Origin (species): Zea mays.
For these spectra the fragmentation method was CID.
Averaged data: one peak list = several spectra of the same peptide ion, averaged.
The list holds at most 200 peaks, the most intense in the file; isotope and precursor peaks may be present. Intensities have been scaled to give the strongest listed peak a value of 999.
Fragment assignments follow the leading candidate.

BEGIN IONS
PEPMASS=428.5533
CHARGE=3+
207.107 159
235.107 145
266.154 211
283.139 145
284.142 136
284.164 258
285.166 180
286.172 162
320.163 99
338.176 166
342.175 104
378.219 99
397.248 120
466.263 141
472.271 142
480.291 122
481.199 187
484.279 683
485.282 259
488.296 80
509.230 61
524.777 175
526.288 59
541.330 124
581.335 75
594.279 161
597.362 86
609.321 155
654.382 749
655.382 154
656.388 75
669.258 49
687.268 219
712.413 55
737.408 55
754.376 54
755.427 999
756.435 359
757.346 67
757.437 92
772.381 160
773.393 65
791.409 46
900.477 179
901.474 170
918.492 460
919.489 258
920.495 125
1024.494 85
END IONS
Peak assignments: 284.164 (y2 +HK), 397.248 (y3 +I), 484.279 (y4 +S), 597.362 (y5 +I), 654.382 (y6 +G), 755.427 (y7 +T), 378.219 (y7(2+)), 918.492 (y8 +Y), 687.268 (b6), 266.154 (y2-18), 466.263 (y4-18), 900.477 (y8-18), 669.258 (b6-18), 207.107 (int(SF-28)), 235.107 (int(SF)), 320.163 (int(SIH-18)), 338.176 (int(SIH)), 485.282 (y4 iso1), 655.382 (y6 iso1), 656.388 (y6 iso2), 756.435 (y7 iso1), 757.437 (y7 iso2), 901.474 (y8-18 iso1), 919.489 (y8 iso1), 920.495 (y8 iso2)
Potential peptides:
#1 MSFYTGISIHK, probability 99%
Chemical formula: C59H90N14O16S
Bond coverage: 7 of 10